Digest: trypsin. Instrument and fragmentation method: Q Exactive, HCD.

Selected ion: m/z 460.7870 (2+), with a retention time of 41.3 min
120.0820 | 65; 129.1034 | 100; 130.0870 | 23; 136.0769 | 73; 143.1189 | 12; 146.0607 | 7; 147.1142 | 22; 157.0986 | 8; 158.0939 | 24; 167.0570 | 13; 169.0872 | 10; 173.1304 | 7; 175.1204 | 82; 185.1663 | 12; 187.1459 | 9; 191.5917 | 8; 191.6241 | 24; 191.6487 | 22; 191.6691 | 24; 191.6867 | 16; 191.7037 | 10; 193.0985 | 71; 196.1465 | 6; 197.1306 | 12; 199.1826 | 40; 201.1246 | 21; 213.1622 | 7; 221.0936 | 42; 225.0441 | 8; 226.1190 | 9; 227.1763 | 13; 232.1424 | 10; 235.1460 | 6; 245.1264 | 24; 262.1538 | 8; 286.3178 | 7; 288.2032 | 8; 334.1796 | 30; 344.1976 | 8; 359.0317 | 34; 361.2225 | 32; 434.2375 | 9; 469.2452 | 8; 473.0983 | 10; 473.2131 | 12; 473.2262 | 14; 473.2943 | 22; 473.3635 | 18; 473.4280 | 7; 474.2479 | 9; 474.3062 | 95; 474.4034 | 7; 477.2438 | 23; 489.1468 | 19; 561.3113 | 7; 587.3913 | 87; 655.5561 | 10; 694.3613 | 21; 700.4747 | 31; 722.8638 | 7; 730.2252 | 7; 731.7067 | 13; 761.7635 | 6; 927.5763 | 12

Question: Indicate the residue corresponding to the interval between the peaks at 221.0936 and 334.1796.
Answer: The gap equals 113.0860 and corresponds to leucine or isoleucine (L/I), which has a residue mass of 113.0841.

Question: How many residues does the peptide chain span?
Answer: 8 residues in total.

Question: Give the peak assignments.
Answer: {"175.1204": "y1+", "262.1538": "y2+", "361.2225": "y3+", "474.3062": "y4+", "587.3913": "y5+", "700.4747": "y6+", "221.0936": "b2+", "334.1796": "b3+", "158.0939": "y1-NH3+", "245.1264": "y2-NH3+", "344.1976": "y3-NH3+", "193.0985": "a2+", "185.1663": "internal-IV-CO", "199.1826": "internal-LI-CO", "213.1622": "internal-IV", "227.1763": "internal-LI", "136.0769": "Y immonium"}

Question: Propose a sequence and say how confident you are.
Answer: GYLIIVSR
Conf.: secure, 99%

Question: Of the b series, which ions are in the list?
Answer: b2 and b3.

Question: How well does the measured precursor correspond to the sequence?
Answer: Compared with the calculated m/z (460.7818), the error amounts to +11.2 ppm.